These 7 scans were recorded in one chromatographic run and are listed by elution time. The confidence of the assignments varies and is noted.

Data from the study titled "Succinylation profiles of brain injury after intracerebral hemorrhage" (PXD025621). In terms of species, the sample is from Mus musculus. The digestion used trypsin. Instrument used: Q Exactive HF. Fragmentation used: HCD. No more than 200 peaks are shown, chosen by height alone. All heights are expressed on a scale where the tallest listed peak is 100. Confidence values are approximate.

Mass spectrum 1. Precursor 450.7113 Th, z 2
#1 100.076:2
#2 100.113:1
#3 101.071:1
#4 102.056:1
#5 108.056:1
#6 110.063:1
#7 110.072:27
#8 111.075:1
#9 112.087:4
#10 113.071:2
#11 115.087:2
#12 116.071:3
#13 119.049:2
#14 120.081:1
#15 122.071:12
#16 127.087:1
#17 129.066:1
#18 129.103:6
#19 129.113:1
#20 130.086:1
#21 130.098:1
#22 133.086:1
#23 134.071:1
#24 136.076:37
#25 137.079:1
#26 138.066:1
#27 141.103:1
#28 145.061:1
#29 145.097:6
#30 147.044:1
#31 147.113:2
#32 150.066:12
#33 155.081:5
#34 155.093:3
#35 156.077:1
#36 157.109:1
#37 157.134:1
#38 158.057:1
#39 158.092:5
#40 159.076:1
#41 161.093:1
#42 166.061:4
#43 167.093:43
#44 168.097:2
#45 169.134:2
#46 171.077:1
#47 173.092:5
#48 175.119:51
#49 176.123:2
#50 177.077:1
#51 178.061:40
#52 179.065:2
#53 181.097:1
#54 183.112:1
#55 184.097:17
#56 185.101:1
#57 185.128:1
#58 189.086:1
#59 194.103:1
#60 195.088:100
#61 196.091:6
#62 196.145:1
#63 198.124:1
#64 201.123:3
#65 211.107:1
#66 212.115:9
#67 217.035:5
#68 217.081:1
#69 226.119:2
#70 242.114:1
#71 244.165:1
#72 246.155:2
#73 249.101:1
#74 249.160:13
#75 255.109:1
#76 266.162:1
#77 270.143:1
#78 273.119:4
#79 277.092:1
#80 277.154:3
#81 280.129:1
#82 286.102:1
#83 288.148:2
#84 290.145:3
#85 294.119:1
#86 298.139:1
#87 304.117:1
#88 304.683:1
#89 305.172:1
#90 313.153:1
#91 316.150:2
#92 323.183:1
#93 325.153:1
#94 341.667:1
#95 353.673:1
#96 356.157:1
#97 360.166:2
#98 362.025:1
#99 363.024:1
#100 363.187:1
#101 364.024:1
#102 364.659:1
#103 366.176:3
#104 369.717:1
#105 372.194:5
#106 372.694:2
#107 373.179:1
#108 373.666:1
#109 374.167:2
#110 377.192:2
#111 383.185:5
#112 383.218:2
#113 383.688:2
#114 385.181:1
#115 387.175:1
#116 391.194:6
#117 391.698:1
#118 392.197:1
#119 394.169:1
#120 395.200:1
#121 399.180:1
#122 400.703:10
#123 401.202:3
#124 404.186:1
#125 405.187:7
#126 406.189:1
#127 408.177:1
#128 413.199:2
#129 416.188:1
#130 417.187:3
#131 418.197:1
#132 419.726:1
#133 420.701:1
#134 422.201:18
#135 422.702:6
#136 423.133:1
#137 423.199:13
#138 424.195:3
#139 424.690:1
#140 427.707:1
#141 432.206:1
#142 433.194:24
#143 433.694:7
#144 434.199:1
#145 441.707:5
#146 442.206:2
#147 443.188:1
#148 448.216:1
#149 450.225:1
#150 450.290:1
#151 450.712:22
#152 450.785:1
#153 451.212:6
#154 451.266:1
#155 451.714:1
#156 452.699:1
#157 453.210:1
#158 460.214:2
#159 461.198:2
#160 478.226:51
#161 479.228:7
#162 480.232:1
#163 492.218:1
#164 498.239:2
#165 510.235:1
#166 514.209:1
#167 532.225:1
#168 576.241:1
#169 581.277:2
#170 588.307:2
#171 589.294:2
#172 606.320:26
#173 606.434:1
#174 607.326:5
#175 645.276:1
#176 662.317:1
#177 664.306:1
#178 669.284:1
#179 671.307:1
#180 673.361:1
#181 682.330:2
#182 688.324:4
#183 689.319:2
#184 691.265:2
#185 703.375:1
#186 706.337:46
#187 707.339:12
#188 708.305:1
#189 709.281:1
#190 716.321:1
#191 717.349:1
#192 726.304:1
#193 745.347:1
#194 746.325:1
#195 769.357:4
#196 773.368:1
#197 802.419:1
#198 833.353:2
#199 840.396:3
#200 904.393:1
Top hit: K(succ)HGSTDR - less likely
Measured neutral mass: 899.408 Da
Fragment assignments: 110.07 is immonium H, 111.08 is immonium H isotope, 112.09 is immonium R-NH3, 129.11 is immonium R, 157.11 is y1-H2O+, 158.09 is y1-NH3+, 175.12 is y1+, 176.12 is y1+ isotope, 201.12 is a1+, 273.12 is y2-NH3+, 290.15 is y2+, 366.18 is b2+, 373.18 is y3-H2O+, 374.17 is y3-NH3+, 391.19 is y3+, 392.20 is y3+ isotope, 395.20 is a3+, 405.19 is b3-H2O+, 406.19 is b3-H2O+ isotope, 423.20 is b3+, 441.71 is p-H2O++, 442.21 is p-H2O++ isotope, 450.71 is p++, 451.21 is p++ isotope, 451.71 is p++ 2nd isotope, 460.21 is y4-H2O+, 461.20 is y4-NH3+, 478.23 is y4+, 479.23 is y4+ isotope, 480.23 is y4+ 2nd isotope, 492.22 is b4-H2O+, 510.24 is b4+, 709.28 is b6-NH3+, 726.30 is b6+
Probably co-isolated: YLATASTM(ox)DHAR (3+, m/z 451.55): 246.16 is y2+, 277.15 is b2+, 498.24 is y4+, 645.28 is y5+, 746.33 is y6+, 833.35 is y7+, 904.39 is y8+

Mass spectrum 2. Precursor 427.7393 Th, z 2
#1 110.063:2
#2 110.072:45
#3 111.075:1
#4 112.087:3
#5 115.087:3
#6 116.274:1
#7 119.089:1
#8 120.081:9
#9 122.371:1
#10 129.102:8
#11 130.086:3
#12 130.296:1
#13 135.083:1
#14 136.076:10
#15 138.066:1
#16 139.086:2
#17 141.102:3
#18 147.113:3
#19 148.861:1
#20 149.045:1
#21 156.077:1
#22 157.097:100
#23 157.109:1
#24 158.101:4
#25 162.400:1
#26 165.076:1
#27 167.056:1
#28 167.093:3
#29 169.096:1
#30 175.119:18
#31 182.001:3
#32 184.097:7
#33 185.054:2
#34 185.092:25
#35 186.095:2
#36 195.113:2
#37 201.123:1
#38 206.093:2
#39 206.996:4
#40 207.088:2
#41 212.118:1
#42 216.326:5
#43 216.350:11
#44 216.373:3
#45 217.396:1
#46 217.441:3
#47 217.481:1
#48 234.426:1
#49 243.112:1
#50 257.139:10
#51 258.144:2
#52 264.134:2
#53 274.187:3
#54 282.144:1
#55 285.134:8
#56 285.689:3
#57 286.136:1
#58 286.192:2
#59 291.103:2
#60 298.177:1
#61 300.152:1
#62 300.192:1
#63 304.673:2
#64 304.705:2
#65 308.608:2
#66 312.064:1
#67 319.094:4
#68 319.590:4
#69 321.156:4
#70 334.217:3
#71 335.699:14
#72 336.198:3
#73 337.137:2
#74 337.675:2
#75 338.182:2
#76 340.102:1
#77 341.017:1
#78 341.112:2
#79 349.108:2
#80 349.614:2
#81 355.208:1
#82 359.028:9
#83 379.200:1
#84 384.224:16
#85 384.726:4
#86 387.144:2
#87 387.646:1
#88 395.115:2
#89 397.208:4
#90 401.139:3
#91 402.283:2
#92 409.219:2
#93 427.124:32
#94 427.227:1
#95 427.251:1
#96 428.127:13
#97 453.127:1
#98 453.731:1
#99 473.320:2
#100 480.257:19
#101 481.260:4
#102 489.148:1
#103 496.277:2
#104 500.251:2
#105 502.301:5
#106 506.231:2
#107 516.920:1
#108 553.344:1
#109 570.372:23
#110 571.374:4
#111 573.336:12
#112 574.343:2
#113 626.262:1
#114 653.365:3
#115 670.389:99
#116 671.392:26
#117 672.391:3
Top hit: SPPAK(succ)VR - highly likely
Mass error: -2.0 ppm | Bond coverage: 6 of 6 | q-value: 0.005 | Measured neutral mass: 853.464 Da
Fragment assignments: 112.09 is immonium R-NH3, 141.10 is int. PA-CO, 157.10 is a2+, 157.11 is y1-H2O+, 158.10 is a2+ isotope, 169.10 is int. PA, 175.12 is y1+, 185.09 is b2+, 186.10 is b2+ isotope, 195.11 is int. PP, 264.13 is b3-H2O+, 274.19 is y2+, 282.14 is b3+, 335.70 is y5++, 336.20 is y5++ isotope, 384.22 is y6++, 384.73 is y6++ isotope, 397.21 is int. PAK(succ), 496.28 is int. PAK(succ)V, 502.30 is y3+, 573.34 is y4+, 574.34 is y4+ isotope, 653.37 is y5-NH3+, 670.39 is y5+, 671.39 is y5+ isotope, 672.39 is y5+ 2nd isotope

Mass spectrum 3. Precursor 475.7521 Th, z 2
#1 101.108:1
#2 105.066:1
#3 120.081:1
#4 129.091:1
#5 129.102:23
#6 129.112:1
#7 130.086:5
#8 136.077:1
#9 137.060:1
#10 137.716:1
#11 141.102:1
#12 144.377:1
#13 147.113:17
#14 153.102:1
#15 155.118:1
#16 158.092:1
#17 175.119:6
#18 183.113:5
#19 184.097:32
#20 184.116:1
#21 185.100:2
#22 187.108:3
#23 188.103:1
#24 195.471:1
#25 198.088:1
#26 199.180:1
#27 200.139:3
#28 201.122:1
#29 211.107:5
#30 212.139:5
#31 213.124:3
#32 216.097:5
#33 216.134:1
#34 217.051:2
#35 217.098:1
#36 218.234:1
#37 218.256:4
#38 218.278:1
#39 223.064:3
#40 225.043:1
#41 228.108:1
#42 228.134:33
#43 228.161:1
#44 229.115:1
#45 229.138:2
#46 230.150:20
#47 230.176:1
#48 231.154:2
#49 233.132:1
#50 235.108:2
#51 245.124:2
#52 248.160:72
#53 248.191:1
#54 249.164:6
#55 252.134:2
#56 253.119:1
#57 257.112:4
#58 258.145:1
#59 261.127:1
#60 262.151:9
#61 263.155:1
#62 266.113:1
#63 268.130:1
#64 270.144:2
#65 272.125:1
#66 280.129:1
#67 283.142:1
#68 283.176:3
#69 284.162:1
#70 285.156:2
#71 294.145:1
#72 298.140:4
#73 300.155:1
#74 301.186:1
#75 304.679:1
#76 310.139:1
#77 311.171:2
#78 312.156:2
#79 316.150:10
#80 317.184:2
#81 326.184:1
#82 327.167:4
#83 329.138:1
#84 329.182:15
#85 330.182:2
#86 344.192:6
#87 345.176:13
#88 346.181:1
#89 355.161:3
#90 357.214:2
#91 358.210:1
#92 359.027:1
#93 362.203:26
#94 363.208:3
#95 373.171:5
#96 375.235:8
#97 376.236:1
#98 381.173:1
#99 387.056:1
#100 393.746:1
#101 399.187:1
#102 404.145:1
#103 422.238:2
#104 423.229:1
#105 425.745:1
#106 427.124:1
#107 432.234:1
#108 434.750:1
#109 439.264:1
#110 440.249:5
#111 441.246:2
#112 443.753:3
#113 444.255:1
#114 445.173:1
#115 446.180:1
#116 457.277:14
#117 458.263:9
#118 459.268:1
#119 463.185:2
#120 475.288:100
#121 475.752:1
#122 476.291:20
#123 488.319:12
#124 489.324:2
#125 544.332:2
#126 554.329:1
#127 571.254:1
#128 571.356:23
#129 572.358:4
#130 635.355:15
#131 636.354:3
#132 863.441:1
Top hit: SK(succ)M(ox)LLSR - more likely than not
Measured neutral mass: 949.490 Da
Fragment assignments: 158.09 is y1-NH3+, 175.12 is y1+, 245.12 is y2-NH3+, 262.15 is y2+, 263.16 is y2+ isotope, 298.14 is b2-H2O+, 316.15 is b2+, 345.18 is b5++, 358.21 is y3-NH3+, 375.24 is y3+, 376.24 is y3+ isotope, 399.19 is b3-CH4SO+, 423.23 is y6-H2O++, 432.23 is y6++, 443.75 is p-CH4SO++, 444.26 is p-CH4SO++ isotope, 445.17 is b3-H2O+, 463.19 is b3+, 475.75 is p++, 488.32 is y4+, 489.32 is y4+ isotope, 571.36 is y5-CH4SO+, 572.36 is y5-CH4SO+ isotope, 635.36 is y5+, 636.35 is y5+ isotope

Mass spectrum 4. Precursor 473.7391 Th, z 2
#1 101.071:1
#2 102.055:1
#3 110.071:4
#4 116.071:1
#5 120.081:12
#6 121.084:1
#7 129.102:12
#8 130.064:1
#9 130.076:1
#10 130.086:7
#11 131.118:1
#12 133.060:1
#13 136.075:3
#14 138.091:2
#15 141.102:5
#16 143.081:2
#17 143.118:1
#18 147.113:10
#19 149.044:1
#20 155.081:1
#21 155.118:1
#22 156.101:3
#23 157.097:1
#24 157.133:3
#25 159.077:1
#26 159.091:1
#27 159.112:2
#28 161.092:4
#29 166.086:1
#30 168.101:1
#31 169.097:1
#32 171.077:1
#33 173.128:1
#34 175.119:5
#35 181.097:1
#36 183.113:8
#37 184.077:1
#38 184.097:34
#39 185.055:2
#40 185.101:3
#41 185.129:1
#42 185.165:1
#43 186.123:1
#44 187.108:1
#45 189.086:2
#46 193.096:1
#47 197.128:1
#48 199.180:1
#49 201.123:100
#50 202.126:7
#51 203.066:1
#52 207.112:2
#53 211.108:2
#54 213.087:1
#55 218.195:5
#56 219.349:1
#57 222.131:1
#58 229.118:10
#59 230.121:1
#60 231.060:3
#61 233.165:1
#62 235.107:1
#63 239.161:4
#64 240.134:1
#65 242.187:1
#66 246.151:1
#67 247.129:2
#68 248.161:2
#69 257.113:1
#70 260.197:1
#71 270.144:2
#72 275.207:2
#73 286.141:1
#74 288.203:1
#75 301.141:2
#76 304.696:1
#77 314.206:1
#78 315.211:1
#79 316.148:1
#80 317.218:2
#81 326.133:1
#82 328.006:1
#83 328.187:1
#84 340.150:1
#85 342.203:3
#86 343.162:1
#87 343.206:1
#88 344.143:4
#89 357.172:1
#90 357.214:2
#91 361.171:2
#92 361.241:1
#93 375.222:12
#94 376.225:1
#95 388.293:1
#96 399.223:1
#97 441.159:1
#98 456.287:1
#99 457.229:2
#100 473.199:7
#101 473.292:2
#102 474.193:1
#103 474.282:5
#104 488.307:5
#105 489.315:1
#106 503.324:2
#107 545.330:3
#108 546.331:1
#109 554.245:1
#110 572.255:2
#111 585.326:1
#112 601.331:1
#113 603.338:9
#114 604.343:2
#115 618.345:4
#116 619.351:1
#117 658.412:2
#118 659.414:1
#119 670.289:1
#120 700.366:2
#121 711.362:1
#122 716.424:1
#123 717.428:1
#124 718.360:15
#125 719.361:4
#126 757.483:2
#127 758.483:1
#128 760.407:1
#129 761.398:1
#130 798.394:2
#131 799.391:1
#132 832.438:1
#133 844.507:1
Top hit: DLDDLK(succ)K - more likely than not
Measured neutral mass: 945.464 Da
Fragment assignments: 129.10 is y1-H2O+, 130.09 is y1-NH3+, 147.11 is y1+, 201.12 is a2+, 202.13 is a2+ isotope, 203.07 is int. DD-CO, 211.11 is b2-H2O+, 229.12 is b2+, 230.12 is b2+ isotope, 231.06 is int. DD, 314.21 is int. LK(succ)-CO, 316.15 is a3+, 326.13 is b3-H2O+, 342.20 is int. LK(succ), 343.21 is int. LK(succ) isotope, 344.14 is b3+, 357.21 is y2-H2O+, 375.22 is y2+, 376.23 is y2+ isotope, 441.16 is b4-H2O+, 457.23 is int. DLK(succ), 488.31 is y3+, 489.32 is y3+ isotope, 554.25 is b5-H2O+, 572.26 is b5+, 585.33 is y4-H2O+, 603.34 is y4+, 604.34 is y4+ isotope, 718.36 is y5+, 719.36 is y5+ isotope

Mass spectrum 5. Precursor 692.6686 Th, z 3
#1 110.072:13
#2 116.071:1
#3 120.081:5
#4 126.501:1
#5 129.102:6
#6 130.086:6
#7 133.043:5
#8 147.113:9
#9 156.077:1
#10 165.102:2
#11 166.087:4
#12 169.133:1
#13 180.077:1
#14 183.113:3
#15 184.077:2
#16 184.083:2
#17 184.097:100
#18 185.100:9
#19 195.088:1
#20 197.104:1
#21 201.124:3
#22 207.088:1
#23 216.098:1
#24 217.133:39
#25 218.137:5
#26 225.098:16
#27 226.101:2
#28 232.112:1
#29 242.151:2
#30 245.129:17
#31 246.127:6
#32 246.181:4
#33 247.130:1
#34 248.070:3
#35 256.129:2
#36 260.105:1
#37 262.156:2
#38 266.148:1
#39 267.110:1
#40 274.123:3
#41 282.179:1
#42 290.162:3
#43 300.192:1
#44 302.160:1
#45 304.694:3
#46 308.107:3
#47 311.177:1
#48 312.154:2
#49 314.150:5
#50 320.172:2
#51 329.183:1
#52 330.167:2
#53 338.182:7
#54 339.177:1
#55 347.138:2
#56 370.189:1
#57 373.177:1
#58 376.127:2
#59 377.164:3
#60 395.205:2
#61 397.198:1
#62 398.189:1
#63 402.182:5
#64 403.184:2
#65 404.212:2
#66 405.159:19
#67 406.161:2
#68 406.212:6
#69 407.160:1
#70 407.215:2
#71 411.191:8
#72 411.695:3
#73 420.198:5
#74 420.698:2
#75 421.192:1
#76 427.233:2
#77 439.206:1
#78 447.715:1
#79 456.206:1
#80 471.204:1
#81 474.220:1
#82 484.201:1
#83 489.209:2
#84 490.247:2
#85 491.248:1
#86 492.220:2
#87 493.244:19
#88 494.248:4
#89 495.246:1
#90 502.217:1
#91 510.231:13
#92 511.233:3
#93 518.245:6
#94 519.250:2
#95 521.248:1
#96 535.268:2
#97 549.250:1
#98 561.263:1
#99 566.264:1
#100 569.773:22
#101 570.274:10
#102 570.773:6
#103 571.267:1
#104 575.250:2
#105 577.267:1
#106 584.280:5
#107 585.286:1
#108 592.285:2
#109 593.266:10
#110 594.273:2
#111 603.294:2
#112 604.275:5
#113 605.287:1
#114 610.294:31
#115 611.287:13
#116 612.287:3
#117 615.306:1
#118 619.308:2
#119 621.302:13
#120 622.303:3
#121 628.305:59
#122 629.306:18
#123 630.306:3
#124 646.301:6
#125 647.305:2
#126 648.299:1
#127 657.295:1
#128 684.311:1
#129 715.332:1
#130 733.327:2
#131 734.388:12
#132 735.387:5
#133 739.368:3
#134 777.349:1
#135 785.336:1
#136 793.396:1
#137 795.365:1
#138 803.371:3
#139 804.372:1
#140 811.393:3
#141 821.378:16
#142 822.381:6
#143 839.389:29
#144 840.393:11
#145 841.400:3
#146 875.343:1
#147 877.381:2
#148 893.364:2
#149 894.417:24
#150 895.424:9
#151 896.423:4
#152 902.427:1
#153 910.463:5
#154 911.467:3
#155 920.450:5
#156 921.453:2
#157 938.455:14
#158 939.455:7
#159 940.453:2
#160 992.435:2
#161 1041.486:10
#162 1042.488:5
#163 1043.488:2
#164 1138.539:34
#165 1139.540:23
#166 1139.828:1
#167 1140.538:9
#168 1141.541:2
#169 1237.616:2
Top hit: unassigned
Measured neutral mass: 2074.984 Da

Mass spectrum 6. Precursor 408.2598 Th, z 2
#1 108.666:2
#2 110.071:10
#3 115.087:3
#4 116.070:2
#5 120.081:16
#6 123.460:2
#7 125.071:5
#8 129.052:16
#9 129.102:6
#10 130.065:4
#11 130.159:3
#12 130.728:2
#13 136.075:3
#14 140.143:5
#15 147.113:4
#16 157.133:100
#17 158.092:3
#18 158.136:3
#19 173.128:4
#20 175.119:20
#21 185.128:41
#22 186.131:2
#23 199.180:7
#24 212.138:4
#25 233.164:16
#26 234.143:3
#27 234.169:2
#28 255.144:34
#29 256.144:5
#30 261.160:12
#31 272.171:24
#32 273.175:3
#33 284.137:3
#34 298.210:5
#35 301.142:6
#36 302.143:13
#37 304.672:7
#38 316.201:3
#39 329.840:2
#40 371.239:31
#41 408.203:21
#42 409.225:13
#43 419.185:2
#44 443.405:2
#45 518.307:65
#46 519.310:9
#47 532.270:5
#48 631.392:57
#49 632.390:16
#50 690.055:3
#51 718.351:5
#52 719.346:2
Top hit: ALLFVPR - highly likely
Mass error: -1.8 ppm | Bond coverage: 5 of 6 | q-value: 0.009 | Measured neutral mass: 814.505 Da
Fragment assignments: 120.08 is immonium F, 157.13 is a2+, 158.09 is y1-NH3+, 158.14 is a2+ isotope, 175.12 is y1+, 185.13 is b2+, 186.13 is b2+ isotope, 233.16 is int. LF-CO, 234.17 is int. LF-CO isotope, 255.14 is y2-NH3+, 261.16 is int. LF, 272.17 is y2+, 273.18 is y2+ isotope, 298.21 is b3+, 316.20 is y5++, 371.24 is y3+, 518.31 is y4+, 519.31 is y4+ isotope, 631.39 is y5+, 632.39 is y5+ isotope

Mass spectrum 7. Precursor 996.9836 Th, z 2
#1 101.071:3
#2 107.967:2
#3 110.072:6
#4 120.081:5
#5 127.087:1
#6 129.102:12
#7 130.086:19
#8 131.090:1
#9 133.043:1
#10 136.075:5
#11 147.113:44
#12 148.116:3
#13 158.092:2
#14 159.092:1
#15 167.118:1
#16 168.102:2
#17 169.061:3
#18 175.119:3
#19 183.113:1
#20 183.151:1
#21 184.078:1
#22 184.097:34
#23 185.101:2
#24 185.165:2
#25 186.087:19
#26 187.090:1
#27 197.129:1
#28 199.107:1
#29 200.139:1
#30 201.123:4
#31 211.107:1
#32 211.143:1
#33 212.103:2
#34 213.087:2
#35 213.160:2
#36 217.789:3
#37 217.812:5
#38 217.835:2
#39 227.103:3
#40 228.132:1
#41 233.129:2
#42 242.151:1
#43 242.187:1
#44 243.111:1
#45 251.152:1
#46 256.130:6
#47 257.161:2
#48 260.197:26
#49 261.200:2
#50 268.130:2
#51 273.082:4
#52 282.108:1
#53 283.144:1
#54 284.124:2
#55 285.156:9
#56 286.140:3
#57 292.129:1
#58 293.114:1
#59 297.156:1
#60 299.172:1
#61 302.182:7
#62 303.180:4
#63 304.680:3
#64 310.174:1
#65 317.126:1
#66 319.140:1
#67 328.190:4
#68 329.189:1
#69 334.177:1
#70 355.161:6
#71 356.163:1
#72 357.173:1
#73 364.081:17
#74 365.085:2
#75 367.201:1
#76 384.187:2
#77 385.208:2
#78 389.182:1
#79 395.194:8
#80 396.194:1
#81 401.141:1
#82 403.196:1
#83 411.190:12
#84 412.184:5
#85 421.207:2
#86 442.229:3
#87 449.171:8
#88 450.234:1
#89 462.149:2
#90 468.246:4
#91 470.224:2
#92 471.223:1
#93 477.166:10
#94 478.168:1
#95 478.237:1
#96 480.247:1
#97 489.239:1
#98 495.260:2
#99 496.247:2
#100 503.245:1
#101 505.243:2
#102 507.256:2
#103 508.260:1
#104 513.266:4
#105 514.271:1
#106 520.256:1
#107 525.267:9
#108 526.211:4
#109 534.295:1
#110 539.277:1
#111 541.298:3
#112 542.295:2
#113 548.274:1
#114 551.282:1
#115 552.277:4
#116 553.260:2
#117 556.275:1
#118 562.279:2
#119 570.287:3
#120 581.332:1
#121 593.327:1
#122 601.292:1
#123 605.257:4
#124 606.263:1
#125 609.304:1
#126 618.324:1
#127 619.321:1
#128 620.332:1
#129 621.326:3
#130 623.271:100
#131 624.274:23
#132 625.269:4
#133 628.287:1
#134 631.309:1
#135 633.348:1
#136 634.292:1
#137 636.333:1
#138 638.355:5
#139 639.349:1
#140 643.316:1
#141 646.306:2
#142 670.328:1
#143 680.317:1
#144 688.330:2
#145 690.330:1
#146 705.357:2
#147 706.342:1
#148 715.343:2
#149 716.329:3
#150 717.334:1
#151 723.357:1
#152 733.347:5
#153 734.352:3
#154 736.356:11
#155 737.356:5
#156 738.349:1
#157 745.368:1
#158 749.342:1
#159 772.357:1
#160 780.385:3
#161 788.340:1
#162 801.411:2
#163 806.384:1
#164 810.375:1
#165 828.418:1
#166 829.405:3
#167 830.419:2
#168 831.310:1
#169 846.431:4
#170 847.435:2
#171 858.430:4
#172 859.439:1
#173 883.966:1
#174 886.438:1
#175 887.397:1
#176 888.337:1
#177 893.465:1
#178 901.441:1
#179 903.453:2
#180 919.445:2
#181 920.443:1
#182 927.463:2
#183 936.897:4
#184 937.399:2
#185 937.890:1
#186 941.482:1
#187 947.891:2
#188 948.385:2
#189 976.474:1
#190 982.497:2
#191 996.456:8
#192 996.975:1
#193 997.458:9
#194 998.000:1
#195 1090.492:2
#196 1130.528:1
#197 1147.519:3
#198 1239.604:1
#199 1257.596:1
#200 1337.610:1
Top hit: unidentified
Measured neutral mass: 1991.953 Da